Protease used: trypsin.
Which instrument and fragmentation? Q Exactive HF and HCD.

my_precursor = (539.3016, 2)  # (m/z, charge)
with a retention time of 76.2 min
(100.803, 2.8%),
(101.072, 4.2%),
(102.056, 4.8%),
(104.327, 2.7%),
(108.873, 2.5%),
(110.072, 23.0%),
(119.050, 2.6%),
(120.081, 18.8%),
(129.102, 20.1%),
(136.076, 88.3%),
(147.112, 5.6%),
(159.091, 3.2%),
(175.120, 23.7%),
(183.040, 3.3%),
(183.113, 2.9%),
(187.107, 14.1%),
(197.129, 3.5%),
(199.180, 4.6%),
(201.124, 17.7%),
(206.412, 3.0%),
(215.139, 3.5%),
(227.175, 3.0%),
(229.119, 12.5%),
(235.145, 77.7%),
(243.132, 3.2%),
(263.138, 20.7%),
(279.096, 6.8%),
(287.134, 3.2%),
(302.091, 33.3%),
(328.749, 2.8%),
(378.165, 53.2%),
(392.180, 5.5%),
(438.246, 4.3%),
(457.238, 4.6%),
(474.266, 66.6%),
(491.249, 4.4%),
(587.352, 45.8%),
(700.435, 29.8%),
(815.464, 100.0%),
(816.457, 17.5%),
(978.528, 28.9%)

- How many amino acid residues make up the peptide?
  9 residues.

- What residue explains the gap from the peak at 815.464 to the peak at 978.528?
  Gap 163.064: tyrosine (Y), residue mass 163.063.

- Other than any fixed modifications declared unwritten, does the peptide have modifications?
  None to report.

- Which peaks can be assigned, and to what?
  175.120: y1 +R
474.266: y4 +GIE
587.352: y5 +I
700.435: y6 +L
815.464: y7 +D
978.528: y8 +Y
263.138: b2 +VY
378.165: b3 +D
491.249: b4 +L
287.134: y2-NH3
457.238: y4-NH3
235.145: a2
199.180: int(LI-CO)
201.124: int(DL-CO)
215.139: int(IE-CO)
227.175: int(LI)
229.119: int(DL)
243.132: int(IE)
279.096: int(YD)
392.180: int(YDL)
102.056: Imm-E
136.076: Imm-Y

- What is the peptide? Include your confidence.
  VYDLIGIER
Confidence: 99%
Other candidates: none close